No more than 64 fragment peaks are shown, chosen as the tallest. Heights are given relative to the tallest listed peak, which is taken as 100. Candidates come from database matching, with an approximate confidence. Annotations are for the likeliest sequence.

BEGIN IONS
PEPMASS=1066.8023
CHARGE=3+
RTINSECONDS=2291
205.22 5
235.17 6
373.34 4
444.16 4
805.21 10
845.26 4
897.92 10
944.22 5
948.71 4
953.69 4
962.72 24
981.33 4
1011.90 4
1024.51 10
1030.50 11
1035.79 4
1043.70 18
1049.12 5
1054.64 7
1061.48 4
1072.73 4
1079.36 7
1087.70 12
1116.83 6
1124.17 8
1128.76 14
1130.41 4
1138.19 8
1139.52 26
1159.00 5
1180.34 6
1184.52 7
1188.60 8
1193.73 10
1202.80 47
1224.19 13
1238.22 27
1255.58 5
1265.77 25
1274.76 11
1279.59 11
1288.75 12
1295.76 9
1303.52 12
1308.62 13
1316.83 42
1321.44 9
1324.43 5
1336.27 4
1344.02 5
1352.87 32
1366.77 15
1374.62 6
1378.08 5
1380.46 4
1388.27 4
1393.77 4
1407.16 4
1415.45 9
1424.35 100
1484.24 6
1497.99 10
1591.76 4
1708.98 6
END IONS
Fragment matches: y2 205.22 | b14^2 805.21 | b15^2 897.92 | b16-H2O^2 953.69 | b16^2 962.72 | b9 1024.51 | y18^2 1030.50 | b18^2 1087.70 | b19^2 1138.19 | b10 1139.52 | b20-H2O^2 1193.73 | b20^2 1202.80 | b21^2 1238.22 | b22-H2O^2 1279.59 | b22^2 1288.75 | b23^2 1316.83 | b12 or b24^2 1366.77 | b25-H2O^2 1415.45 | b25^2 1424.35 | b26^2 1497.99 | b14-NH3 1591.76
Leading candidate: SNDASYDRDDARELWEYSTEATGVDFSV [99%]
Mods: none; Chemical formula: C136H196N36O54; Precursor error: +4.8 ppm; Share of listed intensity explained: 56%; Backbone bonds with an ion: 13 of 27; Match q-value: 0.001; Precursor neutral mass: 3197.385 Da

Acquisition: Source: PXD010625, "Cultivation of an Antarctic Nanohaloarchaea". Sample details: run type: fraction series; organism: Candidatus Nanohaloarchaeum antarcticus with Halorubrum lacusprofundi (enrichment co-culture); material: cells (whole cell protein extract); extract: SDS-PAGE gel slice, in-gel trypsin digest; fraction: gel slice below 52 kDa. Enzyme: trypsin. What were the spectra measured on? Orbitrap Fusion Lumos. Fragment m/z values are accurate only to about 0.5.